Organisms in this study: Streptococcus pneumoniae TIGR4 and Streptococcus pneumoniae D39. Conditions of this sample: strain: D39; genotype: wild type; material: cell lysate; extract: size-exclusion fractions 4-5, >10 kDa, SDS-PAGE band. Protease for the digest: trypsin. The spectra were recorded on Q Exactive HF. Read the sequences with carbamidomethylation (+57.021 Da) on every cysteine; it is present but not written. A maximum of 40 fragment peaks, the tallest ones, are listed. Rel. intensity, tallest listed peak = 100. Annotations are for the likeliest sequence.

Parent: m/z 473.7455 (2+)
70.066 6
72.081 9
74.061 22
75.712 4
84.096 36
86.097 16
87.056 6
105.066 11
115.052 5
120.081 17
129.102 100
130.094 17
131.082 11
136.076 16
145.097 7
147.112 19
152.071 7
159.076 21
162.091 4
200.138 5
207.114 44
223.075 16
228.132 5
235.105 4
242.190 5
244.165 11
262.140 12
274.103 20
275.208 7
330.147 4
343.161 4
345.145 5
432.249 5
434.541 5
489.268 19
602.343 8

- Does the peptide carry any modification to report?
  No modification to report.

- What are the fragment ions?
  y1+ = 147.11, y2+ = 262.14, y4+ = 432.25, y5+ = 489.27, y6+ = 602.34, b2+ = 159.08, b3+ = 274.10, b4+ = 345.15, y1-H2O+ = 129.10, a1+ = 74.06, a2+ = 131.08, internal LGG = 228.13, internal GGLD = 343.16, immonium L/I = 86.10

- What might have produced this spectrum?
  TGDALGGLDK, 0.99

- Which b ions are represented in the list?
  b2, b3 and b4.